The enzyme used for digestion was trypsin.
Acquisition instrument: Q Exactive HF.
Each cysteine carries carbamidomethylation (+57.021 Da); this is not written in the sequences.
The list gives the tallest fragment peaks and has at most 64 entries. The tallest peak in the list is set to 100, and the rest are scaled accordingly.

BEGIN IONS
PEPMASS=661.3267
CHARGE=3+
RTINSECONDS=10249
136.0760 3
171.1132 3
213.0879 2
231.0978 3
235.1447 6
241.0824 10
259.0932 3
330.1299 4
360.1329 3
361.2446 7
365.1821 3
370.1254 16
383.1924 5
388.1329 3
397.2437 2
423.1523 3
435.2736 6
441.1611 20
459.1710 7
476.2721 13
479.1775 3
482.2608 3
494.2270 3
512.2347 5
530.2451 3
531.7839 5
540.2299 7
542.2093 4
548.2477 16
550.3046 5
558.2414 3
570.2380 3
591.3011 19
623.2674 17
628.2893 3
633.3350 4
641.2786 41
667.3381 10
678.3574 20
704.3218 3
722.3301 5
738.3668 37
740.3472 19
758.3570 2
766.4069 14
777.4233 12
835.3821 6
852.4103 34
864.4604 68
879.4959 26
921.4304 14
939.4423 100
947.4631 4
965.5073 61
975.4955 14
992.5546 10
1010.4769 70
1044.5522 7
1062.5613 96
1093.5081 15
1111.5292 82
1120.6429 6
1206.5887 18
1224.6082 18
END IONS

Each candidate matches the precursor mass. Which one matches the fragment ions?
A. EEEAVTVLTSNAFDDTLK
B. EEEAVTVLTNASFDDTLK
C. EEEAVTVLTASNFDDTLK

EEEAVTVLTASNFDDTLK, choice C.

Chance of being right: 99%
Matched peaks: 171.1132 -> int AV, 231.0978 -> a_2, 241.0824 -> b_2-H2O, 259.0932 -> b_2, 330.1299 -> int EEA, 361.2446 -> y_3, 370.1254 -> b_3-H2O, 388.1329 -> b_3, 441.1611 -> b_4-H2O, 459.1710 -> b_4, 476.2721 -> y_4, 479.1775 -> int FDDT, 530.2451 -> a_5, 540.2299 -> b_5-H2O, 558.2414 -> b_5, 591.3011 -> y_5, 641.2786 -> b_6-H2O, 738.3668 -> y_6, 740.3472 -> b_7-H2O, 758.3570 -> b_7, 835.3821 -> y_7-NH3, 852.4103 -> y_7, 921.4304 -> y_8-H2O, 939.4423 -> y_8, 1010.4769 -> y_9, 1093.5081 -> y_10-H2O, 1111.5292 -> y_10, 1224.6082 -> y_11